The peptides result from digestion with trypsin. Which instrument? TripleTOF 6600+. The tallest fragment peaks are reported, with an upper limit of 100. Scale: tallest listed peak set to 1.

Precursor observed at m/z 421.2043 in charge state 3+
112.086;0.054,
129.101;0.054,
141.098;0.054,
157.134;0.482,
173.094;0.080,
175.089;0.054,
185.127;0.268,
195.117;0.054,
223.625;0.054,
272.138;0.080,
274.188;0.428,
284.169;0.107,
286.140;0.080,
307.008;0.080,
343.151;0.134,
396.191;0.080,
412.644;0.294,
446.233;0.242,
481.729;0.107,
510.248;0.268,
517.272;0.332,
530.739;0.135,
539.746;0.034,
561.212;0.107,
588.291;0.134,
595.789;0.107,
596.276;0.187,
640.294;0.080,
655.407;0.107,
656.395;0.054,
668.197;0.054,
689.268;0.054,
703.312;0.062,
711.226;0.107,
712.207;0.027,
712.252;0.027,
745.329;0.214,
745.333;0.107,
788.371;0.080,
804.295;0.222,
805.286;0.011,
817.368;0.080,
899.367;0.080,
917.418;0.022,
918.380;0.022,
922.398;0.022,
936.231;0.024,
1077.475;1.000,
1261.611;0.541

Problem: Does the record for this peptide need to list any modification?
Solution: Yep: carbamidomethylation on C5.

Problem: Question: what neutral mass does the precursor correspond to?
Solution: Neutral mass: 1260.591 Da; formula: (m/z − 1.00728) × 3.

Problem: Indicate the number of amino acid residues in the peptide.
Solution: The peptide is 11 residues long.

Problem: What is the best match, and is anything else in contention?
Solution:
* ALDRC[Carbamidomethyl]EAGDVR - 0.99

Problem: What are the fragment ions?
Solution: 112.086 is immonium R-NH3, 157.134 is a2, 185.127 is b2, 223.625 is y4²⁺, 272.138 is internal DR, 274.188 is y2, 446.233 is y4, 481.729 is y8²⁺, 517.272 is y5, 561.212 is internal DRC[Carbamidomethyl]E, 595.789 is y10²⁺, 745.329 is b6, 1077.475 is y9

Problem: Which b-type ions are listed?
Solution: b2 and b6.